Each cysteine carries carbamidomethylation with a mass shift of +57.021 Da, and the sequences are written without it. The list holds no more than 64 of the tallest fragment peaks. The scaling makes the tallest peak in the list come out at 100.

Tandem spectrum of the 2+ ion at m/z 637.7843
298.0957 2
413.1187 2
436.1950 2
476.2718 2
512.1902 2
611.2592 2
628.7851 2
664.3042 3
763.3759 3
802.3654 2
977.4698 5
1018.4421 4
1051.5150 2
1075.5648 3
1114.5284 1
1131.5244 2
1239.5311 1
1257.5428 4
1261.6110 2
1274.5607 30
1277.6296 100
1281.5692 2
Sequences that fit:
1. CHDVVIDTCR | fairly high, 90%
Chemical formula: C50H83N17O18S2
Theoretical neutral mass: 1273.5543 Da
Matched intensity: 29%
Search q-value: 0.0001
From protein: Spermatogenesis-defective protein 39 homolog (Vipas39, Q8BGQ1)
Residues whose order the peaks leave open: I6-D7, T8-R10
Fragment assignments: [(298.10, "b2"), (413.12, "b3"), (436.20, "y3"), (512.19, "b4"), (611.26, "b5"), (664.30, "y5"), (763.38, "y6"), (977.47, "y8"), (1114.53, "y9"), (1274.56, "precursor")]

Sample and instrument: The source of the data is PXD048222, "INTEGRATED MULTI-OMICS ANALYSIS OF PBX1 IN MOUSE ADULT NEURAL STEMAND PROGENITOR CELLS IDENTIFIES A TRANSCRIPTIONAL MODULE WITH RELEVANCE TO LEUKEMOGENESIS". Organism(s): Mus musculus. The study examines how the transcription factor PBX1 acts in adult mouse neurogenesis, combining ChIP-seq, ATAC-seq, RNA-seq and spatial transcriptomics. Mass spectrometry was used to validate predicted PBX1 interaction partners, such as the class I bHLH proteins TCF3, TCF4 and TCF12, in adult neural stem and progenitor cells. The proteins underwent trypsin digestion. The instrument in this experiment was timsTOF Pro 2. Charge deconvolution was applied to those fragments whose charge was readable.